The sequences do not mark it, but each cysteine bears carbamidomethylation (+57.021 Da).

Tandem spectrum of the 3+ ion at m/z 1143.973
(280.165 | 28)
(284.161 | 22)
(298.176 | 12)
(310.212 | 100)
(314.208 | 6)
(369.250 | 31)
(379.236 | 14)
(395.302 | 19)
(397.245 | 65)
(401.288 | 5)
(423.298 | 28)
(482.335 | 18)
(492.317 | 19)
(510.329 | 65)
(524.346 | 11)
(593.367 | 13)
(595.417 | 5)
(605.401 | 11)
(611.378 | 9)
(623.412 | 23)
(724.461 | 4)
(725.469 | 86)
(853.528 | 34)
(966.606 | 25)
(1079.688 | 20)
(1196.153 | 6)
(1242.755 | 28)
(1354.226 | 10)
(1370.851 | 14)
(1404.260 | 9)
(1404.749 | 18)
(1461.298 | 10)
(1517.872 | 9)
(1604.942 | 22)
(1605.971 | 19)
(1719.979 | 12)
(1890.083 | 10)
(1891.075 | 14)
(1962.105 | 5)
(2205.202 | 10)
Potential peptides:
* LSPVLITSQTSVDQAGLDSFKYLLQPNLLLR (confidence 99%)
Mods: none
Elemental formula: C156H257N39O47
Theoretical neutral mass: 3428.8919 Da
Matched intensity: 86%
Bond coverage: 15 of 30
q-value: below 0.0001
Neutral mass: 3428.897 Da
Ion assignments:
(280.165 | 28) b(3)-H2O
(284.161 | 22) int(SPV)
(298.176 | 12) b(3)
(310.212 | 100) int(PVL)
(314.208 | 6) ?
(369.250 | 31) a(4)
(379.236 | 14) b(4)-H2O
(395.302 | 19) ?
(397.245 | 65) b(4)
(401.288 | 5) y(3)
(423.298 | 28) int(PVLI)
(482.335 | 18) a(5)
(492.317 | 19) b(5)-H2O
(510.329 | 65) b(5)
(524.346 | 11) int(PVLIT)
(593.367 | 13) ?
(595.417 | 5) a(6)
(605.401 | 11) b(6)-H2O
(611.378 | 9) int(PVLITS)
(623.412 | 23) b(6)
(724.461 | 4) b(7)
(725.469 | 86) y(6)
(853.528 | 34) y(7)
(966.606 | 25) y(8)
(1079.688 | 20) y(9)
(1196.153 | 6) ?
(1242.755 | 28) y(10)
(1354.226 | 10) ?
(1370.851 | 14) y(11)
(1404.260 | 9) y(25)²⁺
(1404.749 | 18) ?
(1461.298 | 10) ?
(1517.872 | 9) ?
(1604.942 | 22) y(13)
(1605.971 | 19) ?
(1719.979 | 12) y(14)
(1890.083 | 10) y(16)
(1891.075 | 14) y(16) M+1
(1962.105 | 5) ?
(2205.202 | 10) ?

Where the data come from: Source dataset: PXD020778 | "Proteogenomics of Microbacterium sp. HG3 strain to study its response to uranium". Taxonomy: Microbacterium sp. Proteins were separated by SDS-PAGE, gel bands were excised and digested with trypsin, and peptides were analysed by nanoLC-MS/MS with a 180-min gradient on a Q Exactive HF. Sample conditions: strain: HG3. Digestion: trypsin. Instrument | Q Exactive HF.